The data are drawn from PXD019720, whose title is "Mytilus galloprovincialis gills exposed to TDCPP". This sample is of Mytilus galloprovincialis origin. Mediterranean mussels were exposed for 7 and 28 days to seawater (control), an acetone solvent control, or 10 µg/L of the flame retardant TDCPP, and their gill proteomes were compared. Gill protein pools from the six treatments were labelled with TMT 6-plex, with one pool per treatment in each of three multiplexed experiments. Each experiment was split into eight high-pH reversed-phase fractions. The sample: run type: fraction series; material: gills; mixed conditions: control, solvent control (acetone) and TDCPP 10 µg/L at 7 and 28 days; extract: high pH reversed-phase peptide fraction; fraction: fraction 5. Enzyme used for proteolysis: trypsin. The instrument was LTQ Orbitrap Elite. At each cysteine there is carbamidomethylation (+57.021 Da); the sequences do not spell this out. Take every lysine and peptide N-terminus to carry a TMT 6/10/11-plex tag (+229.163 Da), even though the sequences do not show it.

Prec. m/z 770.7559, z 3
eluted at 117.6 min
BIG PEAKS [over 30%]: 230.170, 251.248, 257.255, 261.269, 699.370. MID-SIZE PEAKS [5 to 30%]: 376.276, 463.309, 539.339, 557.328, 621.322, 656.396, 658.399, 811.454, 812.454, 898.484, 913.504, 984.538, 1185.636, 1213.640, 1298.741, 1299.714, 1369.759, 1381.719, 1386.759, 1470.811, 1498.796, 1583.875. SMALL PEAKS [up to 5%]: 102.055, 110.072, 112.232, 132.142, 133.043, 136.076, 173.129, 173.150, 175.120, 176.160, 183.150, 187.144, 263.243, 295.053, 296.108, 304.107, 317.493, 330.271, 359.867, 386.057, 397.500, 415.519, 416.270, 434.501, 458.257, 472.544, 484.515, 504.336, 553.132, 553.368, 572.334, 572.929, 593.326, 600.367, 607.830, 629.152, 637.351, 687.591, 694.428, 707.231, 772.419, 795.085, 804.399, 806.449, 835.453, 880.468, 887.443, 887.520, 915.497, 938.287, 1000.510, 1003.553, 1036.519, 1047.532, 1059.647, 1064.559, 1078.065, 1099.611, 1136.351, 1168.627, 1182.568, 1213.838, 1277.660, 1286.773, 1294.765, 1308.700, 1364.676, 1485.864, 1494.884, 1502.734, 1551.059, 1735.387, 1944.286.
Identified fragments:
102.055 → immonium E
133.043 → immonium C(cam)
136.076 → immonium Y
230.170 → tag ion
376.276 → y1
458.257 → b6++
539.339 → y2
553.368 → b3-NH3
699.370 → y3
806.449 → b13++
811.454 → b5-NH3
812.454 → y4
898.484 → b6-NH3
913.504 → y5
984.538 → y6
1185.636 → a9
1213.640 → b9
1308.700 → b10-H2O
1470.811 → a12
1498.796 → b12
Best candidate: ALREESPSNLATLCYK (99%)
PTMs: only the fixed ones
Calculated monoisotopic mass: 2309.2455 Da
Precursor error: +0.2 ppm
Bond coverage: 8 of 15
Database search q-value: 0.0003